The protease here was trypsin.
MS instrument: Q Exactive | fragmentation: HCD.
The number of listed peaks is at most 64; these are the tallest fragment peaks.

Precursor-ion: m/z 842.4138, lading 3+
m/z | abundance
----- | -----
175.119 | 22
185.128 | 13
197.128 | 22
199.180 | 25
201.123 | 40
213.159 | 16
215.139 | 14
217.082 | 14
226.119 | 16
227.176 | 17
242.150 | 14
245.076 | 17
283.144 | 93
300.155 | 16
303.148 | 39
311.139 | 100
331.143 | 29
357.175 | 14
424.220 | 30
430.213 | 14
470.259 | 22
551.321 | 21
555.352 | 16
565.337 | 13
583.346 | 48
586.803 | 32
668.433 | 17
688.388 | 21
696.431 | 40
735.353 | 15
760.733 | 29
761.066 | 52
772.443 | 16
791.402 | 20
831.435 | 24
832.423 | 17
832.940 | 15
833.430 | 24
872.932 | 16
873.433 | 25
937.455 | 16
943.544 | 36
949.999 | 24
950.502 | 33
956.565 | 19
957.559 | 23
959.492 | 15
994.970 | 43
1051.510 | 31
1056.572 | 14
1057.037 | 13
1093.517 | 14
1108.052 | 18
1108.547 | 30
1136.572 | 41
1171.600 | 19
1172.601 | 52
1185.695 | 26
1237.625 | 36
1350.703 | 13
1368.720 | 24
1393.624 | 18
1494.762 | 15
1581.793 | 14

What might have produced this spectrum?
YFIIDEYSGSLTGEYVHGAYLK (prob. 0.99)

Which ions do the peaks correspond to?
283.144 is a2+; 311.139 is b2+; 424.220 is b3+; 551.321 is y5+; 791.402 is y15++; 872.932 is y16++; 873.433 is y16++ M+1; 937.455 is y17++; 950.502 is y8+; 994.970 is y18++; 1051.510 is y19++; 1108.052 is y20++; 1108.547 is y20++ M+1; 1136.572 is y10+; 1237.625 is y11+; 1350.703 is y12+; 1494.762 is y14+; 1581.793 is y15+